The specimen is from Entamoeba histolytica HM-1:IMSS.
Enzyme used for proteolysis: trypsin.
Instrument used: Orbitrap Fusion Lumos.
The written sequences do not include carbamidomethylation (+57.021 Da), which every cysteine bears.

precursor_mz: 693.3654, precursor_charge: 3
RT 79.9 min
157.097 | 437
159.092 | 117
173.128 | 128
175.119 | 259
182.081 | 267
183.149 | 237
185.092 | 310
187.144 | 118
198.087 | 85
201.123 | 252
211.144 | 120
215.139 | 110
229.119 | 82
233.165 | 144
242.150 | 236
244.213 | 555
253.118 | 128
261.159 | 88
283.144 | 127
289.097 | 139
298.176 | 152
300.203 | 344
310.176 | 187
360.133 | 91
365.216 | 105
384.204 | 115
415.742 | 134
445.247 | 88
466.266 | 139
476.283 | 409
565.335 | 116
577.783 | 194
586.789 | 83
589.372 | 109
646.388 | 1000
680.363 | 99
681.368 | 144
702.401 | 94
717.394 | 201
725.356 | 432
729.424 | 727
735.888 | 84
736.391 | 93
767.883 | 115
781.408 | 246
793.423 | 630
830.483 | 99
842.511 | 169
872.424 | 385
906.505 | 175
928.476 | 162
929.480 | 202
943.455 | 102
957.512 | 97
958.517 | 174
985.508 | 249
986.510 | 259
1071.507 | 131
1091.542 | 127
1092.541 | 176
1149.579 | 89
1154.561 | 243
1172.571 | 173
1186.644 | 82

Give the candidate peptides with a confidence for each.
SPIFVHFDQTLM(+15.99)GLSTIR (99%)

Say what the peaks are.
m/z 157.097: a2
m/z 175.119: y1
m/z 185.092: b2
m/z 298.176: b3
m/z 384.204: int FVH
m/z 445.247: b4
m/z 476.283: y4
m/z 577.783: b10-H2O²⁺
m/z 586.789: b10²⁺
m/z 589.372: y5
m/z 646.388: y6
m/z 681.368: b6
m/z 729.424: y7-CH4SO
m/z 735.888: y13-CH4SO²⁺
m/z 736.391: y13-CH4SO²⁺ M+1
m/z 767.883: y13²⁺
m/z 793.423: y7
m/z 842.511: y8-CH4SO
m/z 906.505: y8
m/z 1154.561: b10-H2O
m/z 1172.571: b10
m/z 1186.644: y11-CH4SO